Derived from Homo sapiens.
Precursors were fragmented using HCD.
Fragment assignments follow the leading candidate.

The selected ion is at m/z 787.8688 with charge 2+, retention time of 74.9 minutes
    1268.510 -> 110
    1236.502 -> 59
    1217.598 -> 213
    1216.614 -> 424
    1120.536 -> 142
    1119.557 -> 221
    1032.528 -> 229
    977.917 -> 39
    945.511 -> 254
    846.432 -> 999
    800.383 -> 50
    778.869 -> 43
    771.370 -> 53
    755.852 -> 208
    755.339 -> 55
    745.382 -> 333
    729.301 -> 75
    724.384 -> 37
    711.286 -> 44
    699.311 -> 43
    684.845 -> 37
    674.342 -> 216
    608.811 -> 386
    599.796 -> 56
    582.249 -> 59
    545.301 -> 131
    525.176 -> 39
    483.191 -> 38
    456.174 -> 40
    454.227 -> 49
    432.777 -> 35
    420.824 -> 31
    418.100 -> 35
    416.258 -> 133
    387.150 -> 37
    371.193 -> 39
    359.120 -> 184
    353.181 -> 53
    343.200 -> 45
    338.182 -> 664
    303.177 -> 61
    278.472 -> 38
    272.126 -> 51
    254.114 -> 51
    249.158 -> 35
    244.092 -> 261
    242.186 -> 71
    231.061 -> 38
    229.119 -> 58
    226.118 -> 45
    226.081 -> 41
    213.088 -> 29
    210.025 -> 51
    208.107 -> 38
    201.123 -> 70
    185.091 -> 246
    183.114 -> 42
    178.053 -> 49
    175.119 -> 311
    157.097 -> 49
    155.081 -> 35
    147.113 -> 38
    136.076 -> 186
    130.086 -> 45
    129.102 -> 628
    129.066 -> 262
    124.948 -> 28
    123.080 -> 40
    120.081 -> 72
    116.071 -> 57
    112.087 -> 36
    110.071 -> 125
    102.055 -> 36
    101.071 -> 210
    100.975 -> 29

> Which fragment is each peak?
ion	m/z
y1 +R	175.12
y2 +Q	303.18
y3 +I	416.26
y4 +E	545.30
y5 +E	674.34
y6 +A	745.38
y7 +T	846.43
y8 +V	945.51
y9 +S	1032.53
y10 +S	1119.56
y11 +P	1216.61
y11^2	608.81
b2 +GA	129.07
b3 +D	244.09
b4 +D	359.12
b5 +P	456.17
b8 +SSV	729.30
y11-H2O^2	599.80
b3-H2O	226.08
b8-H2O	711.29
a2	101.07
prec-H2O^2	778.87
PS-CO internal	157.10
VT-H2O internal	183.11
PS internal	185.09
VT internal	201.12
DP internal	213.09
DD internal	231.06
PSS-H2O internal	254.11
PSS internal	272.13
EIQ-H2O internal	353.18
EIQ internal	371.19
DPSS internal	387.15
imm E	102.06
imm R-NH3	112.09

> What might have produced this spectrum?
GADDPSSVTAEEIQR
Est. probability: 99%

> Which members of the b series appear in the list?
b2, b3, b4, b5 and b8.

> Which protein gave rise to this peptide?
ATP-binding cassette sub-family B member 10, mitochondrial (ABCB10, Q9NRK6), residues 591 to 605.

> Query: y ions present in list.
y1, y2, y3, y4, y5, y6, y7, y8, y9, y10 and y11.